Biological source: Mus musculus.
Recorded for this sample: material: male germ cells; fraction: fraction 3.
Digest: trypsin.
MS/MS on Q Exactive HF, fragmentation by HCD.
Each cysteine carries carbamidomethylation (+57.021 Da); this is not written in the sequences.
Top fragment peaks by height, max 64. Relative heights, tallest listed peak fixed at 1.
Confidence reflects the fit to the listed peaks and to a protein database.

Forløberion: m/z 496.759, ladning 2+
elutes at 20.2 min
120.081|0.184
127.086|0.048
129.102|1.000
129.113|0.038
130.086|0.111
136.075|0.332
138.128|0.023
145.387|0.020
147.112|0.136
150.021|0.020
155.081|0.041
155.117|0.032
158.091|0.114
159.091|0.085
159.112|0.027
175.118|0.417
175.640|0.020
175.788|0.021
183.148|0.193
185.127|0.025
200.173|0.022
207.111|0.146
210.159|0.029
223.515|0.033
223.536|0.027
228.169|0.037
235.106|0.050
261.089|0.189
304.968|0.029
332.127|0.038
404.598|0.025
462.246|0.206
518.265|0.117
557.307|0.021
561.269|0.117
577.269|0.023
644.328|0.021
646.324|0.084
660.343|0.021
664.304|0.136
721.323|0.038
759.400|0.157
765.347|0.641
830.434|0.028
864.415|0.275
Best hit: KVTSDWTR
Assignment confidence: secure, 99%
Alternatives: none
Mods: none
Elemental formula: C43H69N13O14
Monoisotopic mass: 991.5087 Da
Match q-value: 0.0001
Species: Mus musculus
Measured neutral mass: 991.503 Da
Order not shown by the fragments: W6-T7
What each peak is:
imm R	129.113
y1-NH3	158.091
imm W	159.091
y1	175.118
a2	200.173
b2-H2O	210.159
b2	228.169
y3	462.246
y4	577.269
y5	664.304
y6	765.347
y7	864.415